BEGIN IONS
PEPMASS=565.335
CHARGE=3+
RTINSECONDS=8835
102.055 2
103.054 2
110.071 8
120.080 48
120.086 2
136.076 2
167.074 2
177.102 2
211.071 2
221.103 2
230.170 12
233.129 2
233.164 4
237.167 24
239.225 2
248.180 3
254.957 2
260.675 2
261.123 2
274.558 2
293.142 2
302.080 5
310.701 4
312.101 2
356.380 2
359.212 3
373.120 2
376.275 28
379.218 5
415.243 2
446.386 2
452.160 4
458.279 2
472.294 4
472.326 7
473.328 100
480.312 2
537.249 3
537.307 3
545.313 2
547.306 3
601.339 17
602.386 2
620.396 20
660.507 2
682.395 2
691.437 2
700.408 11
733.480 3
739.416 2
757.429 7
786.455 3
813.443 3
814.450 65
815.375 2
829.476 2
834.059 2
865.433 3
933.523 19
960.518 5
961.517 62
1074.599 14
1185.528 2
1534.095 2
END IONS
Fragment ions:
ion	m/z
y_1 +K[TMT6plex]	376.275
y_2 +P	473.328
y_2 2+	237.167
y_3 +F	620.396
y_3 2+	310.701
y_4 +L	733.480
b_1 +[TMT6plex]-E	359.212
b_2 +I	472.294
b_3 +E	601.339
b_4 +V	700.408
b_5 +G	757.429
b_6 +G	814.450
b_7 +F	961.517
b_8 +L	1074.599
y_3-H2O	602.386
b_4-H2O	682.395
b_5-H2O	739.416
a_6	786.455
a_7	933.523
imm(E)	102.055
imm(F)	120.080
intact tag	230.170
Leading candidate: [TMT6plex]-EIEVGGFLFPK[TMT6plex]
Estimated confidence: high, 99%
Elemental formula: C76[13C]8H130N14[15N]2O20
Calculated monoisotopic mass: 1692.9856 Da
Intensity explained: 80%
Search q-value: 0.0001
Protein: Cytochrome P450 family 27 subfamily A member 1 (CYP27A1, A0ABI7YWZ8)
Position in protein: 414-424
Protein's organism: Felis catus
Stretches of unproven order: none

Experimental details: The sample was prepared from Felis catus. Sample details: material: kidney medulla. enzyme=trypsin. Instrument | Orbitrap Fusion Lumos.